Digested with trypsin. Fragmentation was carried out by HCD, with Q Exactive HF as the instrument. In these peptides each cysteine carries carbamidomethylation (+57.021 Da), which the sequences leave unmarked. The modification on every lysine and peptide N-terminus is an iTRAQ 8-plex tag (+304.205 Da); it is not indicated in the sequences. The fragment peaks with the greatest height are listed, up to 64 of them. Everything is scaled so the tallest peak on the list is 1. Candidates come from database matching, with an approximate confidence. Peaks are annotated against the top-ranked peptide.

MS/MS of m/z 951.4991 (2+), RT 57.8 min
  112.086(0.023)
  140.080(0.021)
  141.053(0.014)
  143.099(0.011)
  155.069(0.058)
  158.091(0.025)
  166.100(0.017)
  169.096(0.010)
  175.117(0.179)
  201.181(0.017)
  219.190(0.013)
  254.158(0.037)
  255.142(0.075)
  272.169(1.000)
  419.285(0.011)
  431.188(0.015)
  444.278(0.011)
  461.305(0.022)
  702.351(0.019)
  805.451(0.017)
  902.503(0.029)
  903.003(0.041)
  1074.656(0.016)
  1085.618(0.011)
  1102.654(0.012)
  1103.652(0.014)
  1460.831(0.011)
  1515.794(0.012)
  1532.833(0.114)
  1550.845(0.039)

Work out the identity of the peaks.
y1 +R (175.117); y2 +P (272.169); y6 (702.351); b1 +R (461.305); b10 (1515.794); y1-NH3 (158.091); y2-H2O (254.158); y2-NH3 (255.142); b4-H3PO4 (805.451); b7-H3PO4 (1102.654); b11-H3PO4 (1532.833); p-H3PO4²⁺ (902.503); PA internal (169.096); PAFD internal (431.188); immonium R-NH3 (112.086); p-H3PO4²⁺ M+1 (903.003); b7-H3PO4 M+1 (1103.652)

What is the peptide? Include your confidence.
1) RQFS[+79.9663]ALIPAFDPR: very high, 99%

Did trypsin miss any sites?
1 skipped, after R1.

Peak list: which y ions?
y1, y2 and y6.

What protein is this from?
E3 ubiquitin-protein ligase Ufd4 (Ufd4, Q9VL06), residues 1975 to 1987.